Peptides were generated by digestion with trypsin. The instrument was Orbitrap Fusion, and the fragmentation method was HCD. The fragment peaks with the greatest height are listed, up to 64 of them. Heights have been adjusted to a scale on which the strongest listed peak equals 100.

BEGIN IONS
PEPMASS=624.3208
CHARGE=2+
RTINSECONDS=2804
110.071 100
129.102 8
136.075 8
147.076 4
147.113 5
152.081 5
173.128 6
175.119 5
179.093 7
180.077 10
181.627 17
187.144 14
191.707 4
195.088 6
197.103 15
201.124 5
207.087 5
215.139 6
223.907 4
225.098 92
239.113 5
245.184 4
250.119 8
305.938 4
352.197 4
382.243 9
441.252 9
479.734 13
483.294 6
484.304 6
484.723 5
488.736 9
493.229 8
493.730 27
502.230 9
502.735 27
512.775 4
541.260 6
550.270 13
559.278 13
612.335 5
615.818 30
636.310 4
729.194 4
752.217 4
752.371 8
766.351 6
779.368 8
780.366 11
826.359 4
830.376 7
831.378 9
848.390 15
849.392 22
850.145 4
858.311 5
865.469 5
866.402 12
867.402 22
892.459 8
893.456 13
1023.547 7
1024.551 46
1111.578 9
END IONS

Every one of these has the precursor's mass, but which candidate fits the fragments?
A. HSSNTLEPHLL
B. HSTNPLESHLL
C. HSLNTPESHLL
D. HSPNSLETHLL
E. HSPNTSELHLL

Candidate D.

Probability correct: 99%
Peak assignments:
* 110.071 = immonium H
* 173.128 = internal SL-CO
* 197.103 = a2
* 201.124 = internal SL
* 207.087 = b2-H2O
* 225.098 = b2
* 239.113 = internal TH
* 245.184 = y2
* 352.197 = internal THL
* 382.243 = y3
* 483.294 = y4
* 493.229 = b9-H2O^2
* 502.230 = b9^2
* 541.260 = internal PNSLE
* 550.270 = b10-NH3^2
* 612.335 = y5
* 615.818 = p-NH3^2
* 636.310 = b6
* 848.390 = b8-H2O
* 866.402 = b8
* 1023.547 = y9